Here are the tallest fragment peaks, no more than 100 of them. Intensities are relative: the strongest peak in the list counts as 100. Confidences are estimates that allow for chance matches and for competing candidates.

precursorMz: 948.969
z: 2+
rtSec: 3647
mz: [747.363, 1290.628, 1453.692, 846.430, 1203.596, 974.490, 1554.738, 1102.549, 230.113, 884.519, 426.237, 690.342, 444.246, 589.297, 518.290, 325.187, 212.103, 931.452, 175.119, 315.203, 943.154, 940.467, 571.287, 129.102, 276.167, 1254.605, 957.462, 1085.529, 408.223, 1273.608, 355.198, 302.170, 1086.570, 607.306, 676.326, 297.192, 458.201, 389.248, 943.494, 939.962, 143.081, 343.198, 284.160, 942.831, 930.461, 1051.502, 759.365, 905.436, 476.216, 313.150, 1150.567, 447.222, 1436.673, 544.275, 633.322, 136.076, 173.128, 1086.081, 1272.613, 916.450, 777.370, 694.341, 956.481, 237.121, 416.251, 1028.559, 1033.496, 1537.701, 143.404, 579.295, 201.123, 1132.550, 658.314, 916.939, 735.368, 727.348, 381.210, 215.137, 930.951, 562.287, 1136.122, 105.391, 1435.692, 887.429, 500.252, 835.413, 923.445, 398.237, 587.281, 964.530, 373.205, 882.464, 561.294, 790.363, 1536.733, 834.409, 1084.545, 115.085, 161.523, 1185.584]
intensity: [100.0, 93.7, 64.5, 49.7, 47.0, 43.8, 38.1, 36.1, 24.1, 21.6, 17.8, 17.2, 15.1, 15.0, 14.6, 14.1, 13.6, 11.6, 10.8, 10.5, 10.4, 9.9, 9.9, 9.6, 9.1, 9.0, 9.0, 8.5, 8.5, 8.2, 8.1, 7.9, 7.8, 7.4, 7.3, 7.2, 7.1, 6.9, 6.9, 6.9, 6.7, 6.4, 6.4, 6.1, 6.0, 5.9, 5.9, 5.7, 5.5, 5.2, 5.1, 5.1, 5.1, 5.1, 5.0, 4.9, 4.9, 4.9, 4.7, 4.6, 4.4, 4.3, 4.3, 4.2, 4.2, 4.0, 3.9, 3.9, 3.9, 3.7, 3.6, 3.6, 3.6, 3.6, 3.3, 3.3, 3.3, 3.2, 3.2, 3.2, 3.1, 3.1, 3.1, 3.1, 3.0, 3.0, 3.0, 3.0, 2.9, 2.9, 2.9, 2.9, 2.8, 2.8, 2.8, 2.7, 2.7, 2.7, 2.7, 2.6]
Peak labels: 175.119 -> y1 +R; 276.167 -> y2 +T; 389.248 -> y3 +L; 518.290 -> y4 +E; 633.322 -> y5 +D; 690.342 -> y6 +G; 747.363 -> y7 +G; 846.430 -> y8 +V; 974.490 -> y9 +Q; 1102.549 -> y10 +Q; 1203.596 -> y11 +T; 1290.628 -> y12 +S; 1453.692 -> y13 +Y; 727.348 -> y13(2+); 1554.738 -> y14 +T; 834.409 -> y15(2+) +L; 143.081 -> b2 +AA; 230.113 -> b3 +S; 343.198 -> b4 +L; 444.246 -> b5 +T; 607.306 -> b6 +Y; 694.341 -> b7 +S; 923.445 -> b9 +TQ; 1051.502 -> b10 +Q; 1150.567 -> b11 +V; 956.481 -> y9-H2O; 957.462 -> y9-NH3; 1084.545 -> y10-H2O; 1085.529 -> y10-NH3; 1185.584 -> y11-H2O; 1272.613 -> y12-H2O; 1273.608 -> y12-NH3; 1435.692 -> y13-H2O; 1436.673 -> y13-NH3; 1536.733 -> y14-H2O; 1537.701 -> y14-NH3; 212.103 -> b3-H2O; 325.187 -> b4-H2O; 426.237 -> b5-H2O; 589.297 -> b6-H2O; 676.326 -> b7-H2O; 777.370 -> b8-H2O; 905.436 -> b9-H2O; 1033.496 -> b10-H2O; 115.085 -> a2; 315.203 -> a4; 416.251 -> a5; 939.962 -> precursor-H2O(2+); 173.128 -> int. SL-CO; 201.123 -> int. SL; 284.160 -> int. SLT-H2O; 302.170 -> int. SLT; 373.205 -> int. ASLT; 136.076 -> imm. Y; 940.467 -> precursor-H2O(2+) iso1
Proposed peptide: AASLTYSTQQVGGDELTR (0.99)
Chemical formula: C79H129N23O31
Explained intensity: 77%
Backbone bonds with an ion: 16 of 17
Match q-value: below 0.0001
Neutral mass: 1895.923 Da
Order not shown by the fragments: none

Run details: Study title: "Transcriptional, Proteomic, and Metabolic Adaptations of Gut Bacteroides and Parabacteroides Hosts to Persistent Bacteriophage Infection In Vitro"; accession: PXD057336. The study asks how gut Bacteroides and Parabacteroides hosts adapt to persistent phage infection (crAss-like and other phages), allowing phage and host to coexist. Four phage-host pairs were serially co-cultured with phage, or without phage as controls, for 5 days in FAB medium, with 4 biological replicates each. Cell pellets and culture supernatants were collected at mid-log phase on day 5 for proteomics. The peptides result from digestion with trypsin. Fragmentation was carried out by HCD, with Orbitrap Exploris 480 as the instrument.